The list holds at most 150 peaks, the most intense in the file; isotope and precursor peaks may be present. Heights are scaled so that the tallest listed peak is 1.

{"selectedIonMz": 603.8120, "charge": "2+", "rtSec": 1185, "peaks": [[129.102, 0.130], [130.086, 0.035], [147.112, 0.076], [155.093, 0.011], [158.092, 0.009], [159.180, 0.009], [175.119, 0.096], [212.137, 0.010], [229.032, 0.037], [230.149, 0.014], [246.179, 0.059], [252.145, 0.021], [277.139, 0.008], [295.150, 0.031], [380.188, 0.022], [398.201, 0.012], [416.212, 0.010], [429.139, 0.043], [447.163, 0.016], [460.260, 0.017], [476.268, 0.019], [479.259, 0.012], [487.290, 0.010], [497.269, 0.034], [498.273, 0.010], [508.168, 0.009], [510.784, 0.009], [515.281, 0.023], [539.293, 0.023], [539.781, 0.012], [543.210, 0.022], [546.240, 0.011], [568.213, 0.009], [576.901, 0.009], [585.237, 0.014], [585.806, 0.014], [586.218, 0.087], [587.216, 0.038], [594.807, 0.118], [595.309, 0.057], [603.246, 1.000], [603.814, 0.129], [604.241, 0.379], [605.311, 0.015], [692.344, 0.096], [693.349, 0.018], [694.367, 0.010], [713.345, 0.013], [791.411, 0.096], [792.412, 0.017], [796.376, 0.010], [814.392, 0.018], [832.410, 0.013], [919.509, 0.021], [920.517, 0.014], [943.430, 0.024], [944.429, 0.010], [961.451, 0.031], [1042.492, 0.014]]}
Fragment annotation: 147.112: y1, 246.179: y2, 476.268: y4, 692.344: y6, 791.411: y7, 919.509: y8, 460.260: y8(2+), 510.784: y9(2+), 539.293: y10(2+), 416.212: b4, 515.281: b5, 832.410: b8, 961.451: b9, 129.102: y1-18, 130.086: y1-17, 398.201: b4-18, 497.269: b5-18, 713.345: b7-18, 814.392: b8-18, 943.430: b9-18, 1042.492: b10-18, 594.807: precursor-18(2+), 603.814: precursor(2+), 212.137: internal TK-18, 230.149: internal TK, 498.273: b5-18+i, 595.309: precursor-18(2+)+i, 693.349: y6+i, 792.412: y7+i, 920.517: y8+i, 944.429: b9-18+i
Top hit: EGTKVSETEVK, probability 99%
PTMs: none; Error: -3.7 ppm; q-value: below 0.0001; Protein: Microtubule-associated protein 2 (MAP2, P11137); Location: 1101-1111; Stretches of unproven order: S6-E7

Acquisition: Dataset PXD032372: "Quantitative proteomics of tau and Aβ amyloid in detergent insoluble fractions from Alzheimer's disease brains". Sample organism: Homo sapiens. Experimental condition: material: frontal cortex; clinical group: Alzheimer's disease. Protein cleavage by trypsin. These are HCD spectra acquired on Orbitrap Eclipse.